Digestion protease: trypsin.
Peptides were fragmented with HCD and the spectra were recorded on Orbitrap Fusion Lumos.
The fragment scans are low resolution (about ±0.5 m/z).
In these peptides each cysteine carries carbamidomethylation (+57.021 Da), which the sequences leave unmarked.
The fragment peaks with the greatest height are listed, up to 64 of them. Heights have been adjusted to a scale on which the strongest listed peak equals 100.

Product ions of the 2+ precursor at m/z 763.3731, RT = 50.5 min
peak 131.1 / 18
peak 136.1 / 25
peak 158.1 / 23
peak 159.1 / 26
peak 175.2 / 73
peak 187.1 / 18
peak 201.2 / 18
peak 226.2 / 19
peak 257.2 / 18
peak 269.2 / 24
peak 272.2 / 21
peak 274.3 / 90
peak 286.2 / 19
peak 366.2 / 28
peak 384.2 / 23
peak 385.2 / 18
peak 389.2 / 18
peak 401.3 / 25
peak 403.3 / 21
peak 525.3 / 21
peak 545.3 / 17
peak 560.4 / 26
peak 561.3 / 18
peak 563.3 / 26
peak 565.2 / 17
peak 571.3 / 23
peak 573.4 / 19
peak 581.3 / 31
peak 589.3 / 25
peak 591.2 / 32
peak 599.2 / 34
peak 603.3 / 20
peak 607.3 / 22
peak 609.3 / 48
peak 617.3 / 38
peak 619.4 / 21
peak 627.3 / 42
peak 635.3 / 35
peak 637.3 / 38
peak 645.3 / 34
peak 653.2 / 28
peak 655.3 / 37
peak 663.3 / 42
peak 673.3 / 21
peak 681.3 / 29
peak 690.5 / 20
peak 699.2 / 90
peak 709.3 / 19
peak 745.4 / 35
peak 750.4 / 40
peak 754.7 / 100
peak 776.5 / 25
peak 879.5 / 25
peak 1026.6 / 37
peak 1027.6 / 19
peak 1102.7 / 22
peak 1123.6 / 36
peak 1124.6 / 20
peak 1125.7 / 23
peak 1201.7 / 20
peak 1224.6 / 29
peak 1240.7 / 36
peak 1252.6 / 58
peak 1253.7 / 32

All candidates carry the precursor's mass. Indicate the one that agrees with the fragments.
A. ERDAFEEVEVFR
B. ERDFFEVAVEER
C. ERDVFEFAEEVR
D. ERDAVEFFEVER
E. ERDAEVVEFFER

ERDVFEFAEEVR, option C. Matched b and y ion counts: 8 for A, 8 for B, 16 for C, 10 for D and 7 for E.

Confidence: 99%
Ions assigned: 158.1 y(1)-NH3; 175.2 y(1); 257.2 y(2)-NH3; 269.2 b(2)-NH3; 274.3 y(2); 286.2 b(2); 384.2 b(3)-NH3; 401.3 b(3); 403.3 y(3); 563.3 y(9)²⁺; 603.3 y(5); 619.4 a(5); 699.2 y(11)²⁺; 750.4 y(6); 754.7 prec-H2O²⁺; 776.5 b(6); 879.5 y(7); 1026.6 y(8); 1027.6 y(8) 13C; 1123.6 b(9); 1124.6 b(9) 13C; 1125.7 y(9); 1224.6 a(10); 1240.7 y(10); 1252.6 b(10); 1253.7 b(10) 13C